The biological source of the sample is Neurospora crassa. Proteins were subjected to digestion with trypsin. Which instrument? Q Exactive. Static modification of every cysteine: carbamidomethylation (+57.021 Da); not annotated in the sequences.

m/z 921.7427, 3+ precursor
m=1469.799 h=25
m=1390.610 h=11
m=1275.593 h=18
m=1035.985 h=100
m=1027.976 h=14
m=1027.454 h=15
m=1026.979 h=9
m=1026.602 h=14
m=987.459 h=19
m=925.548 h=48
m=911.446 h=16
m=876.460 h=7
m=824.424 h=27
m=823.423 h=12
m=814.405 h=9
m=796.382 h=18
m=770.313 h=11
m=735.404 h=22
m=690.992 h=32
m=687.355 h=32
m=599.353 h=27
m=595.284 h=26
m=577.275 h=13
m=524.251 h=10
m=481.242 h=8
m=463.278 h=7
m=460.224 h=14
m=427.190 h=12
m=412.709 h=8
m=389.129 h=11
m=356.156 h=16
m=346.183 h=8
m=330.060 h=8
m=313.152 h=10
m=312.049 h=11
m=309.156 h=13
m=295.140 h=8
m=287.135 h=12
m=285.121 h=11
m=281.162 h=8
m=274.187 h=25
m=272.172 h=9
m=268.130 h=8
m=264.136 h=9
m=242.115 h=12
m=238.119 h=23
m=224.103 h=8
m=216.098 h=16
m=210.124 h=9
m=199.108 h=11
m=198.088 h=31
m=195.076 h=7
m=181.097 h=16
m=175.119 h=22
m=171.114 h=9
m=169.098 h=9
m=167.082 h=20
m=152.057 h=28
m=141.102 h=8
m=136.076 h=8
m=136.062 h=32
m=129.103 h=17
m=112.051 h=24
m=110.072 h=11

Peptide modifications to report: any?
Affirmative: phosphorylation on S6.

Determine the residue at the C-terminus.
Arginine, i.e. R.

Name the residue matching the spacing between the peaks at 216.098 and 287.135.
The separation is 71.037, consistent with alanine (A) at residue mass 71.037.

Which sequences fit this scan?
- GSAAAS(+79.97)PAPPTGQSIDSNYSHGAVNGNR (firm)

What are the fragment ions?
110.072 immonium H | 136.076 immonium Y | 175.119 y1+ | 198.088 b3-H2O+ | 216.098 b3+ | 287.135 b4+ | 346.183 y3+ | 412.709 y8++ | 427.190 b6-H3PO4+ | 460.224 y4+ | 481.242 PPTGQ internal | 524.251 b7-H3PO4+ | 595.284 b8-H3PO4+ | 687.355 y7+ | 911.446 y9+ | 987.459 y19++ | 1026.979 y20-H2O++ | 1035.985 y20++ | 1275.593 y12+ | 1390.610 y13+